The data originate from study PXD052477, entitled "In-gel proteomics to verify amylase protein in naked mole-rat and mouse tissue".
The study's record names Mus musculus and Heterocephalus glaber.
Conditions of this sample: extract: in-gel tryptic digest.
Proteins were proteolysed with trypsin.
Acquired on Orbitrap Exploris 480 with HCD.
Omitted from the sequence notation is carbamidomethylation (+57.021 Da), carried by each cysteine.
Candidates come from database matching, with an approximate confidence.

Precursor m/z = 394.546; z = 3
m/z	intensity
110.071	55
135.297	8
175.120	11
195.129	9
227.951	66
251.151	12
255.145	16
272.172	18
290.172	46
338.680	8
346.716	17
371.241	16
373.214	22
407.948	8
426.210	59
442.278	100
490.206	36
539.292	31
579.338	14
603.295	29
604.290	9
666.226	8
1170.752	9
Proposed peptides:
1. RM(ox)ADLHAVPR 99%
Modified residues: oxidation on M2; Molecular formula: C49H84N18O14S; Theoretical neutral mass: 1180.6135 Da; Intensity explained: 79%; Neutral mass: 1180.616 Da; Residues whose order the peaks leave open: R1-D4
Labelled peaks:
175.120  y1
272.172  y2
371.241  y3
442.278  y4
579.338  y5
290.172  y5++
346.716  y6++
490.206  b4
603.295  b5
255.145  y2-NH3
426.210  b4-CH4SO
539.292  b5-CH4SO
373.214  prec-CH4SO+++
251.151  LH internal
110.071  H immonium